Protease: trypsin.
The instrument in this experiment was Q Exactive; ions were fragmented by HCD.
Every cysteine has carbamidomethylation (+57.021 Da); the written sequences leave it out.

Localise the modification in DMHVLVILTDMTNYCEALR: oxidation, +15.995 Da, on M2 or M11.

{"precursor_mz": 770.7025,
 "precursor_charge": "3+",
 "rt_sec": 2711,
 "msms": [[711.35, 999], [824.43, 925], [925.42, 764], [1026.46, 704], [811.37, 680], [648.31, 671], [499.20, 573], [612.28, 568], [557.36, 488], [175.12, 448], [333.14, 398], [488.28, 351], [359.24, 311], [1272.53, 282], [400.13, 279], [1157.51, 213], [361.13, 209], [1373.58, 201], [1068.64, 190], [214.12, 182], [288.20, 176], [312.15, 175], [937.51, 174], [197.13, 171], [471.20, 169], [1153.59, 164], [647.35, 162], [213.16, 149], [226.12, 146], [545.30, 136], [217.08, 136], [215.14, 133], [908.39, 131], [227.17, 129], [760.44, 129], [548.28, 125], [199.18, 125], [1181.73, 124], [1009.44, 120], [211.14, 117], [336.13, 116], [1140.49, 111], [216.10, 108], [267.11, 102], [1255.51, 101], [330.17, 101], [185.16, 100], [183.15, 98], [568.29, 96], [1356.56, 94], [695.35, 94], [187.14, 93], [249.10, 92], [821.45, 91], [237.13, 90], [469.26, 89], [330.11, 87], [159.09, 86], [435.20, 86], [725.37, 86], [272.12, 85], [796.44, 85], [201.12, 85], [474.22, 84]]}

The evidence from b4 at 499.20, b6 at 711.35 and b7 at 824.43 fits M2 and not M11. The peptide is DM(+15.99)HVLVILTDMTNYCEALR, with the modification on M2.

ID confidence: confident, 99%
Annotated peaks: 711.35 is b6, 824.43 is b7, 925.42 is y7, 1026.46 is y8, 811.37 is y6, 648.31 is y5, 499.20 is b4, 612.28 is b5, 175.12 is y1, 488.28 is y4, 359.24 is y3, 1272.53 is y10, 400.13 is b3, 1157.51 is y9, 1373.58 is y11, 288.20 is y2, 312.15 is internal LTD-18, 937.51 is b8, 197.13 is internal LT-18, 471.20 is a4, 1153.59 is b10, 647.35 is b6-64, 213.16 is internal VL, 217.08 is internal TD, 215.14 is internal LT, 908.39 is y7-17, 227.17 is internal IL, 760.44 is b7-64, 548.28 is b5-64, 199.18 is internal IL-28, 1009.44 is y8-17, 336.13 is b3-64, 1140.49 is y9-17, 216.10 is internal TN, 1255.51 is y10-17, 330.17 is internal LTD, 185.16 is internal VL-28, 568.29 is b10-18^2+, 1356.56 is y11-17, 187.14 is internal LT-28, 237.13 is internal HV, 469.26 is b8^2+, 435.20 is b4-64, 796.44 is a7